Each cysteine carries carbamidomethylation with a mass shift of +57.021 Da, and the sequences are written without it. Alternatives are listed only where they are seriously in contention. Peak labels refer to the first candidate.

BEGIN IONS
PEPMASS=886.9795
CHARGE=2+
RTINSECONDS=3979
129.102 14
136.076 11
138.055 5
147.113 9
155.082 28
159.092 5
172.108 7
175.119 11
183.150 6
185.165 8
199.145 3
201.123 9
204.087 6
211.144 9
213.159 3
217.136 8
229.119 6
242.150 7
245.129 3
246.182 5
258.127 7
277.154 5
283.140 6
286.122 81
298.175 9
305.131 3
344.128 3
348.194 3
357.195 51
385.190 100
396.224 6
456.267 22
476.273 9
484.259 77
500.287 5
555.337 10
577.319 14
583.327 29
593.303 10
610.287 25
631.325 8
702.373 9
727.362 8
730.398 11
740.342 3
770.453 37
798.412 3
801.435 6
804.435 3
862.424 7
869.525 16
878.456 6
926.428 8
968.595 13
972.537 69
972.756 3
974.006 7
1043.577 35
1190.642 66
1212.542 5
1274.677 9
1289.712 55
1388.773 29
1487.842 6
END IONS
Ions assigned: 147.113 y1, 246.182 y2, 476.273 y4, 577.319 y5, 972.537 y9, 1043.577 y10, 1190.642 y11, 1289.712 y12, 1388.773 y13, 1487.842 y14, 155.082 b2, 286.122 b3, 385.190 b4, 484.259 b5, 583.327 b6, 730.398 b7, 801.435 b8, 129.102 y1-H2O, 258.127 a3, 357.195 a4, 456.267 a5, 199.145 internal-VV, 201.123 internal-EV-CO, 229.119 internal-EV, 283.140 internal-PAN, 396.224 internal-PANI
Interpretation: PGMVVVFAPANITTEVK - 90%
Mods: none
Formula: C81H133N19O23S
Calculated mass: 1771.9542 Da
Mass error: -5.5 ppm
Share of listed intensity explained: 71%
Taxon: Psylliodes chrysocephalus
Neutral mass: 1771.944 Da
Order not shown by the fragments: P1-G2, P9-I12, T14-E15

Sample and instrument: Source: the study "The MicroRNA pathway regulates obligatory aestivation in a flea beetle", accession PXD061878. The sample originates from Psylliodes chrysocephalus. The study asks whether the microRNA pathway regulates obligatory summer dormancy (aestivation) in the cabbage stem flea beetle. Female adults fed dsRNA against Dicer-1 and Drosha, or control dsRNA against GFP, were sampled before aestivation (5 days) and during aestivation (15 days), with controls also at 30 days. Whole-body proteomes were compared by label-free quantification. The sample: material: whole body, adult females (pool of 4). Digestion was done with trypsin. Fragmentation was carried out by HCD, with Q Exactive as the instrument.